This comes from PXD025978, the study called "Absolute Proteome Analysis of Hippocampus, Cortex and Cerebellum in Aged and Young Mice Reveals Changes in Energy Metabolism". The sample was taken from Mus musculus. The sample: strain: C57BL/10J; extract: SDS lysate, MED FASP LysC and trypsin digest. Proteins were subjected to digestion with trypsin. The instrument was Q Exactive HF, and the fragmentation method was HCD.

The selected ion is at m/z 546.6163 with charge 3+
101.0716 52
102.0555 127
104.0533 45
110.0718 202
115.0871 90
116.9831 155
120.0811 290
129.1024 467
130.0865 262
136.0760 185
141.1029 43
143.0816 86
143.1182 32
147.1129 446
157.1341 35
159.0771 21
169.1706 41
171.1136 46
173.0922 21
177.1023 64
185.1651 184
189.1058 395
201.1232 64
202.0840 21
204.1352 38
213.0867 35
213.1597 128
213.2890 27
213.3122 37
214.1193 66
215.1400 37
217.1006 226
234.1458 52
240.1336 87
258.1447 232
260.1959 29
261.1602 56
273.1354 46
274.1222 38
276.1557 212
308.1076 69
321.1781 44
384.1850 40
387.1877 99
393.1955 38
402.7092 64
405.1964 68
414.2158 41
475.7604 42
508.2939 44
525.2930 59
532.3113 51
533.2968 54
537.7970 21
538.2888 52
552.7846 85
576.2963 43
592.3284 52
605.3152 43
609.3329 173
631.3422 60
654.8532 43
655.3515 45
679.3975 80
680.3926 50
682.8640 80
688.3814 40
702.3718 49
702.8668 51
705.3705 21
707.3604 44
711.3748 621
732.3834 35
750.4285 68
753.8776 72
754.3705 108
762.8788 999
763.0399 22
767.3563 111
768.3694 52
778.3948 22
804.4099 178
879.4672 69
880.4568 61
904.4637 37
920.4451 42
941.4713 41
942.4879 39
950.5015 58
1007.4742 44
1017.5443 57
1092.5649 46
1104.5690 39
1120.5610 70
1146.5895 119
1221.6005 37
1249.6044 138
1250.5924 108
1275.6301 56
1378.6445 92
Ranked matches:
  ICGFLQRTNSLEEK [confident, 99%]
Mods: none; Precursor error: +1.7 ppm; Bonds covered: 10 of 13; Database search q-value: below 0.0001
Peak annotations:
101.0716 imm. Q
102.0555 imm. E
120.0811 imm. F
129.1024 y1-H2O
130.0865 y1-NH3
147.1129 y1
189.1058 a2
201.1232 internal SL
202.0840 internal NS
217.1006 b2
258.1447 y2-H2O
261.1602 internal FL
274.1222 b3
276.1557 y2
308.1076 internal CGF
387.1877 y3-H2O
405.1964 y3
552.7846 y9++
605.3152 y5
609.3329 y10++
682.8640 y11++
702.3718 y12-H2O++
702.8668 y12-NH3++
711.3748 y12++
753.8776 y13-H2O++
754.3705 y13-NH3++
762.8788 y13++
1092.5649 a10
1104.5690 y9
1120.5610 b10